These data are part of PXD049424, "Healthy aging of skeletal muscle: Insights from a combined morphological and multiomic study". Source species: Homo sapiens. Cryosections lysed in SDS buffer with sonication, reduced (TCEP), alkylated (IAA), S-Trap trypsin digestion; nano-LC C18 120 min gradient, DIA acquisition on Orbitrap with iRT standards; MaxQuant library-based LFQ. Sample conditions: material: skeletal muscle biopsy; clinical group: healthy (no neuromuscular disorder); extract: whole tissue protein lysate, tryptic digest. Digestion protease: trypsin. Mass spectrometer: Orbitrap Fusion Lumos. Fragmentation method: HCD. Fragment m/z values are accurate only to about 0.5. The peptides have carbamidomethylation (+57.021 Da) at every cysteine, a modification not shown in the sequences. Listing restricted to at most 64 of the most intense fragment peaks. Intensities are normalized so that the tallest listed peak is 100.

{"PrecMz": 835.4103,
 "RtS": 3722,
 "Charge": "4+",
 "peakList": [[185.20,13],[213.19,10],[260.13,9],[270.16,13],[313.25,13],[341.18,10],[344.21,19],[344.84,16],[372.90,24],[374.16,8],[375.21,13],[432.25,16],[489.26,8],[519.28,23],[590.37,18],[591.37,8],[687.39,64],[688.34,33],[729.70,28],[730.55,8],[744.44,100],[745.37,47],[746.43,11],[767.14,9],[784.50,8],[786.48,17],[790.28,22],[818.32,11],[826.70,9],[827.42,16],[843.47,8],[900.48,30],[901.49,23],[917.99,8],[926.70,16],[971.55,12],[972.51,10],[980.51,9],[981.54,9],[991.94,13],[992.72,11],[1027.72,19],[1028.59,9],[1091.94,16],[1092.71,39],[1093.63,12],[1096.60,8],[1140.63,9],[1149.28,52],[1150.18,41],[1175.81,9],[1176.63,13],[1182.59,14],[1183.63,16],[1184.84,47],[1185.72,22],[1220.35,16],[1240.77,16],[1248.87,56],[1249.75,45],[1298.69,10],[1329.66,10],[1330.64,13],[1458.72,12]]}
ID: FKVTGLTEGNEYEFHVMAENAAGVGPASGISR
How sure: 99%
Elemental formula: C146H224N40O48S | Calculated mass: 3337.6037 Da | Precursor mass error: +2.5 ppm | Share of listed intensity explained: 55% | Cleavages seen: 14 of 31 | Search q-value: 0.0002 | Measured neutral mass: 3337.612 Da
Assigned peaks: y8 (744.44) | y7 (687.39) | b23++ (1248.87) | b20++ (1149.28) | b21++ (1184.84) | y8 13C (745.37) | y7 13C (688.34) | y10 (900.48) | y8++ (372.90) | y5 (519.28) | b21+++ (790.28) | b18++ (1027.72) | y7++ (344.21) | y6 (590.37) | b16++ (926.70) | y4 (432.25) | b22++ (1220.35) | b19++ (1091.94) | b11 (1176.63) | y3 or b3 (375.21) | y11 (971.55) | y5++ (260.13) | y9 (843.47) | b7++ (374.16) | y6 13C (591.37)